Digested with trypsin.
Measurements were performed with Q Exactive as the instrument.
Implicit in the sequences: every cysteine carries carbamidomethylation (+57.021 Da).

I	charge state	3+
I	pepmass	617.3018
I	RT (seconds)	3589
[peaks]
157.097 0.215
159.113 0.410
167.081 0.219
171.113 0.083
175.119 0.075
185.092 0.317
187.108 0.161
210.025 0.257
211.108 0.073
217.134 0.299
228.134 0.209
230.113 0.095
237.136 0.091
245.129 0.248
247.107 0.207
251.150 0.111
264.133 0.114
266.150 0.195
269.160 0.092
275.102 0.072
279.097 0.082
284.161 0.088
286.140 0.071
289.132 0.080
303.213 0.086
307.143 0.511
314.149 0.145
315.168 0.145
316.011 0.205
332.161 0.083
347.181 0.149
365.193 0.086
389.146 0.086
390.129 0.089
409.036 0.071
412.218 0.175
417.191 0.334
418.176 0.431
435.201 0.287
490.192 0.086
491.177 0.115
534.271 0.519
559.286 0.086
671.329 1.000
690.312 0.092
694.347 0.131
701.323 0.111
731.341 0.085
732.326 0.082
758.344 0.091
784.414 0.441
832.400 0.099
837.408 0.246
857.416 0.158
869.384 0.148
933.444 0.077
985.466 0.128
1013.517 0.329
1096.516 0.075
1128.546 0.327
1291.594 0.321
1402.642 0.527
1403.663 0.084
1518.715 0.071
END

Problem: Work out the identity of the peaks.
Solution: y5 (671.329), y11-NH3 (1402.642), y4 (534.271), y2 (307.143), y6 (784.414), y3-NH3 (418.176), SV-CO internal (159.113), y3-H2O (417.191), y8 (1013.517), y9 (1128.546), PS internal (185.092), a2 (217.134), y3 (435.201), b2 (245.129), PS-H2O internal (167.081), PS-CO internal (157.097), VQ internal (228.134), PSV-H2O internal (266.150), PSVQ internal (412.218), SV internal (187.108), b3-H2O (314.149), SVQ internal (315.168), LH internal (251.150), TQ internal (230.113), PSVQYD internal (690.312), HV internal (237.136), PSV internal (284.161), HVQ internal (365.193), b5 (559.286), b3 (332.161), YD internal (279.097), y2-H2O (289.132)

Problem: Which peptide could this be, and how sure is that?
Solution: FPSVQYDTQLHVQCK
Conf.: secure
Close rivals: n/a

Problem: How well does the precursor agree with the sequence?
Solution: Compared with the calculated m/z (617.3016), the error amounts to +0.4 ppm.

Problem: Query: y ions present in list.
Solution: y2, y3, y4, y5, y6, y8 and y9.